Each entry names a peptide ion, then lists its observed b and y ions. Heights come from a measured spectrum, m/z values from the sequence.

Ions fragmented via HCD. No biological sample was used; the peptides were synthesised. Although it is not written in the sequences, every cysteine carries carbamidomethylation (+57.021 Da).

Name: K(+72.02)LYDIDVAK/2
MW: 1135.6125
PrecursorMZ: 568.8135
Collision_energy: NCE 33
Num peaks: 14
147.1128 40 y1
218.1499 41 y2
273.1683 2 y5^2
314.2074 21 b2
317.2183 24 y3
432.2453 17 y4
477.2708 12 b3
545.3293 20 y5
592.2977 7 b4
660.3563 20 y6
705.3818 2 b5
820.4087 5 b6
823.4196 100 y7
936.5037 28 y8

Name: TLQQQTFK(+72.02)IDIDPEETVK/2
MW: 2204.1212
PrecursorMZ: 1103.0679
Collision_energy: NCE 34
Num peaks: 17
147.1128 11 y1
215.1390 11 b2
246.1812 5 y2
343.1976 13 b3
347.2289 14 y3
471.2562 8 b4
476.2715 13 y4
599.3148 4 b5
700.3624 3 b6
702.3668 100 y6
817.3938 19 y7
930.4778 11 y8
1045.5048 30 y9
1158.5889 22 y10
1358.7050 16 y11
1505.7733 9 y12
1606.8210 8 y13

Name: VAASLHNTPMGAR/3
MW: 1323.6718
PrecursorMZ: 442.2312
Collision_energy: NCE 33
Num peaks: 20
171.1128 28 b2
175.1190 18 y1
242.1499 1 b3
246.1561 2 y2
266.1390 4 y5^2
303.1775 8 y3
316.6629 1 y6^2
329.1819 2 b4
434.2180 9 y4
442.2138 50 y8^2
498.7558 6 y9^2
531.2708 67 y5
542.2719 8 y10^2
577.7904 16 y11^2
613.3090 18 y12^2
632.3185 39 y6
746.3614 100 y7
883.4203 50 y8
996.5043 5 y9
1083.5364 5 y10

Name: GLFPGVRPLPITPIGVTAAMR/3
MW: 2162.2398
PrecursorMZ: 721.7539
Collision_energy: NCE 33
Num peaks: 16
171.1128 17 b2
175.1190 22 y1
318.1812 5 b3
448.2337 10 y4
458.2577 28 y9^2
549.2814 23 y5
648.3497 14 y6
705.3712 82 y7
818.4553 32 y8
875.0138 8 y17^2
915.5081 100 y9
923.5402 90 y18^2
937.5618 12 b9
1016.5557 14 y10
1147.6986 14 b11
1248.7463 22 b12

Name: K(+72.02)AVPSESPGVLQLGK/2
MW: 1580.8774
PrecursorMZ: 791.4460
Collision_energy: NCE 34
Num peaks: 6
147.1128 100 y1
204.1343 39 y2
317.2183 35 y3
445.2769 52 y4
558.3610 66 y5
657.4294 43 y6

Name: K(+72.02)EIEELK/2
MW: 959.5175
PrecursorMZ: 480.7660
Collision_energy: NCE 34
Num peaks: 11
147.1128 67 y1
260.1969 70 y2
316.1867 3 y5^2
330.1660 62 b2
389.2395 22 y3
443.2500 30 b3
518.2820 39 y4
572.2926 17 b4
631.3661 100 y5
701.3352 10 b5
760.4087 60 y6

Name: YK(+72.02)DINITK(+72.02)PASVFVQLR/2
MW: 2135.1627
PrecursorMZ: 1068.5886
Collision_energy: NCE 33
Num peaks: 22
175.1190 10 y1
288.2030 4 y2
364.1867 20 b2
416.2616 5 y3
479.2137 37 b3
515.3300 3 y4
592.2977 6 b4
662.3984 6 y5
706.3406 7 b5
761.4669 3 y6
819.4247 8 b6
848.4988 4 y7
919.5359 3 y8
920.4724 2 b7
1016.5887 100 y9
1120.5885 2 b8
1216.7048 24 y10
1317.7526 57 y11
1430.8365 17 y12
1544.8795 24 y13
1657.9636 4 y14
1772.9905 10 y15

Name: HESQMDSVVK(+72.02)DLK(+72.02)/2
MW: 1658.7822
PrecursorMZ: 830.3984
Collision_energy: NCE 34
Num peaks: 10
110.0706 100 imm H
267.1088 41 b2
354.1408 14 b3
482.1994 14 b4
613.2399 23 b5
728.2668 57 b6
815.2988 24 b7
914.3672 43 b8
1013.4357 55 b9
1213.5518 17 b10

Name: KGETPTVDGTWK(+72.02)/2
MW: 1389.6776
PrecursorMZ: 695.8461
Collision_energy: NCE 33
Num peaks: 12
186.1237 8 b2
315.1663 15 b3
357.1951 5 b7^2
416.2140 8 b4
488.2427 15 y8^2
493.7431 9 b10^2
603.2878 7 y10^2
614.3144 100 b6
777.3777 16 y6
828.4098 6 b8
986.4789 19 b10
1262.5900 12 y11

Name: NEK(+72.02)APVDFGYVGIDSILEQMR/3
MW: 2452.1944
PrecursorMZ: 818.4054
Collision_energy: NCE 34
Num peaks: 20
175.1190 25 y1
244.0928 4 b2
306.1594 8 y2
434.2180 12 y3
444.2089 32 b3
515.2460 27 b4
515.7457 4 b9^2
563.2606 28 y4
676.3447 36 y5
711.3672 4 b6
789.4287 14 y6
826.3941 17 b7
876.4608 42 y7
991.4877 51 y8
1030.4840 28 b9
1104.5718 16 y9
1161.5933 100 y10
1193.5474 16 b10
1260.6616 21 y11
1742.8418 4 y15

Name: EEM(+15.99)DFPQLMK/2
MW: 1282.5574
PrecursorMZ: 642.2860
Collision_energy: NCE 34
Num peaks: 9
147.1128 35 y1
259.0925 8 b2
278.1533 23 y2
391.2374 23 y3
519.2960 5 y4
616.3487 100 y5
763.4171 22 y6
878.4440 22 y7
1025.4795 5 y8

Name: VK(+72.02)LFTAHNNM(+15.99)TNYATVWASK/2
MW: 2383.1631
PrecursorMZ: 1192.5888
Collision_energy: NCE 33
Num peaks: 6
234.1448 38 y2
300.1918 67 b2
305.1819 42 y3
413.2758 52 b3
491.2613 100 y4
590.3297 23 y5

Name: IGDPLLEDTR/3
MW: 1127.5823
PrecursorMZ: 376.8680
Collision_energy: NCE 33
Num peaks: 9
171.1128 6 b2
175.1190 100 y1
276.1666 15 y2
286.1397 44 b3
383.1925 32 b4
391.1936 16 y3
496.2766 22 b5
520.2361 33 y4
633.3203 11 y5

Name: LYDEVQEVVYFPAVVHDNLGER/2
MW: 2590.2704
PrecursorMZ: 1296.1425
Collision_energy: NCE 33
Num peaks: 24
175.1190 19 y1
277.1547 9 b2
361.1830 6 y3
392.1816 14 b3
474.2671 5 y4
521.2242 16 b4
588.3100 39 y5
620.2926 12 b5
703.3369 12 y6
748.3512 6 b6
840.3959 14 y7
877.3938 9 b7
939.4643 20 y8
976.4622 7 b8
1038.5327 7 y9
1075.5306 5 b9
1109.5698 5 y10
1206.6226 100 y11
1353.6909 41 y12
1516.7543 58 y13
1615.8228 45 y14
1714.8911 17 y15
1843.9337 8 y16
1971.9923 5 y17